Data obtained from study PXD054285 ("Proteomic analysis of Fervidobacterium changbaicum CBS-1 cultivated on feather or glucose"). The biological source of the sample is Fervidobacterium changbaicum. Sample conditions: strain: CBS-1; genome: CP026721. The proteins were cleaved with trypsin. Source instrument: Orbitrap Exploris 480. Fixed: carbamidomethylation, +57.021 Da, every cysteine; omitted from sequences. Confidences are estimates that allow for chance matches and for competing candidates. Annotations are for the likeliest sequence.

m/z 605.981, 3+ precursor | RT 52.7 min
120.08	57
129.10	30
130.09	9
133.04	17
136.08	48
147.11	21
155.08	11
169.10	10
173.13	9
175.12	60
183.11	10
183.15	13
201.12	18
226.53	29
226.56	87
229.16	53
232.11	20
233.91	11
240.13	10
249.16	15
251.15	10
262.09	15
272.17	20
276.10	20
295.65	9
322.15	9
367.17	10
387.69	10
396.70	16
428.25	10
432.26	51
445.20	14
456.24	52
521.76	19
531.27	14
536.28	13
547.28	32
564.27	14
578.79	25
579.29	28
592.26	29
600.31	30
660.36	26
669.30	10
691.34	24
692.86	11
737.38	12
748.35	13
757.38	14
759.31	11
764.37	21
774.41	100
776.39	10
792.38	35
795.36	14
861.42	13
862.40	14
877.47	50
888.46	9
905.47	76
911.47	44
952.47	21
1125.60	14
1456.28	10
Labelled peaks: 175.12 = y(1)+; 432.26 = y(4)+; 547.28 = y(5)+; 660.36 = y(6)+; 774.41 = y(7)+; 911.47 = y(8)+; 456.24 = y(8)++; 1125.60 = y(10)+; 445.20 = b(4)+; 592.26 = b(5)+; 691.34 = b(6)+; 792.38 = b(7)+; 396.70 = b(7)++; 905.47 = b(8)+; 521.76 = b(9)++; 578.79 = b(10)++; 757.38 = y(7)-NH3+; 387.69 = b(7)-H2O++; 564.27 = a(5)+; 877.47 = a(8)+; 600.31 = prec-NH3+++; 173.13 = VT-CO internal; 183.11 = VT-H2O internal; 201.12 = VT internal; 251.15 = LH internal; 120.08 = imm F; 133.04 = imm C(cam); 579.29 = b(10)++ isotope
Ranked matches:
1) RAGCFVTLHNLDGSLR (almost certain)
Molecular formula: C77H126N26O23S | Calculated monoisotopic mass: 1814.9210 Da | Intensity explained: 57% | Bonds covered: 10 of 15 | Observed mass: 1814.921 Da | Residues whose order the peaks leave open: R1-C4, G13-L15